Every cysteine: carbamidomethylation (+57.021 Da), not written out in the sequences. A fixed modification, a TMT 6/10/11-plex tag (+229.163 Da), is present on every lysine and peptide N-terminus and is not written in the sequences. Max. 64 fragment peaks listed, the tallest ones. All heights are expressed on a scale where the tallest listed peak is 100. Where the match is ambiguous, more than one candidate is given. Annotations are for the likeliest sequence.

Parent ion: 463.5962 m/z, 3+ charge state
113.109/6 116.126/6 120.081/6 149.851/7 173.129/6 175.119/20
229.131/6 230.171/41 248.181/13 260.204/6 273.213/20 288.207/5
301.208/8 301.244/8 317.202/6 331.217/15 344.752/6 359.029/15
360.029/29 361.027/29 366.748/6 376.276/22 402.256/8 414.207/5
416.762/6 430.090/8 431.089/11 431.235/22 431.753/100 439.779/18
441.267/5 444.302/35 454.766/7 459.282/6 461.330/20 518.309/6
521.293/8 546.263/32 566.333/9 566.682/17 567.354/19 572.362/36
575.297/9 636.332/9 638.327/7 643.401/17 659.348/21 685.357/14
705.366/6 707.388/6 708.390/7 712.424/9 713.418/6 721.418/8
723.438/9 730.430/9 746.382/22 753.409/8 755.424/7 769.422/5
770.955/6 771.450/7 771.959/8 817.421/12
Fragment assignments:
ion	m/z
y1	175.119
y3	431.235
y4	546.263
y5	659.348
y6	746.382
y7	817.421
b1	331.217
b2	444.302
b3	572.362
b4	643.401
b5	730.430
y3-NH3	414.207
b5-H2O	712.424
cleaved tag	230.171
Peptide candidates:
1. TLQASLDQQR (confidence 99%)
Theoretical neutral mass: 1387.7622 Da; Error: +3.3 ppm; Intensity explained: 34%; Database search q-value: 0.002; Precursor neutral mass: 1387.767 Da

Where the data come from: The sample was taken from Chlamydomonas reinhardtii. Experimental condition: material: extracellular vesicles from culture medium. Cleaved with trypsin. Fragmentation: HCD; instrument: Orbitrap Fusion.